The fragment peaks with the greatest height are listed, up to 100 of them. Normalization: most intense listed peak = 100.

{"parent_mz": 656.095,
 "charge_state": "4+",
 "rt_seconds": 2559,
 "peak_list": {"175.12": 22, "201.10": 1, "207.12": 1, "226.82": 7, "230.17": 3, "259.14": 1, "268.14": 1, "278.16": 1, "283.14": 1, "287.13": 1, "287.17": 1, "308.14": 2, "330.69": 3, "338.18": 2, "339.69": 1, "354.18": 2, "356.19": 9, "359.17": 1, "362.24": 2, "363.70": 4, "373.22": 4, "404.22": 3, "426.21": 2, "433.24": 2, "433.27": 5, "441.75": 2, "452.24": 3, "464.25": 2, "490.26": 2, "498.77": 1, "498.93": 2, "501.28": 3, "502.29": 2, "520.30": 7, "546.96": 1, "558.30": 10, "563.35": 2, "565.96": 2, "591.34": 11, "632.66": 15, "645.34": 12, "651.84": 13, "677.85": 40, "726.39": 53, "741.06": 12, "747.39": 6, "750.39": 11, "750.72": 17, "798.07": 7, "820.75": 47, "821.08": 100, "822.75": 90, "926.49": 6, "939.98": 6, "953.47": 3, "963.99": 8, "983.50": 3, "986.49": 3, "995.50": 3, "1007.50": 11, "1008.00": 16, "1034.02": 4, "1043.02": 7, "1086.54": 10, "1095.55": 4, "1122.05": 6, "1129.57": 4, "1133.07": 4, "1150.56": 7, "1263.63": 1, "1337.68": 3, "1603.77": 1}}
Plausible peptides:
1. (tmtpro)-GASASFTGQRPGGFNRPAGGAPTR: very high
Modifications: a TMTpro tag on the N-terminus
Chemical formula: C106[13C]7H178N36[15N]2O34
Theoretical neutral mass: 2620.3543 Da
Share of listed intensity explained: 49%
Backbone bonds with an ion: 14 of 23
From protein: Translation initiation factor IF-2 (infB, Q6MMS6)
Position in protein: 265-288
Organism: Bdellovibrio bacteriovorus
Precursor neutral mass: 2620.351 Da
Order taken from the database: S5-T7, Q9-R10, P11-F14, P17-A18, G20-A21, P22-T23
Ion assignments:
y1 175.12
y2-NH3 259.14
int PAGG 283.14
int TGQ 287.13
int PAGGA 354.18
y3-NH3 356.19
int PGGF 359.17
b1 362.24
y8(2+) 363.70
y3 373.22
y9-NH3(2+) 433.24
b2 433.27
y9(2+) 441.75
y14(3+) 452.24
y10-NH3(2+) 490.26
y10(2+) 498.77
y5 501.28
b3-H2O 502.29
b3 520.30
y16(3+) 546.96
y6 558.30
a4 563.35
y17(3+) 565.96
b4 591.34
b16(3+) 632.66
parent-NH3(4+) 651.84
y14(2+) 677.85
y8 726.39
y15-NH3(2+) 747.39
b21(3+) 750.39
b21(3+) iso1 750.72
b7 926.49
b16-NH3(2+) 939.98
y19-NH3(2+) 963.99
y20-NH3(2+) 1007.50
y20-NH3(2+) iso1 1008.00
y21-NH3(2+) 1043.02
y22-NH3(2+) 1086.54
y23-NH3(2+) 1122.05
y14-NH3 1337.68

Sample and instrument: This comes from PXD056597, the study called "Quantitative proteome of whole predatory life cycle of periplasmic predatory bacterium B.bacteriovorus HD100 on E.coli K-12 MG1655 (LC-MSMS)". Sample source (organism): Bdellovibrio bacteriovorus HD100. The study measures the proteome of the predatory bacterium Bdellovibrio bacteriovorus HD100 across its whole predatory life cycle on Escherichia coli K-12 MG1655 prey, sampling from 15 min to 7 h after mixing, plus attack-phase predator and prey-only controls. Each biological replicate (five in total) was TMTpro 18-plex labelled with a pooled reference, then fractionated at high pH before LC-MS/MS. Digested with trypsin. The instrument used was Orbitrap Fusion Lumos.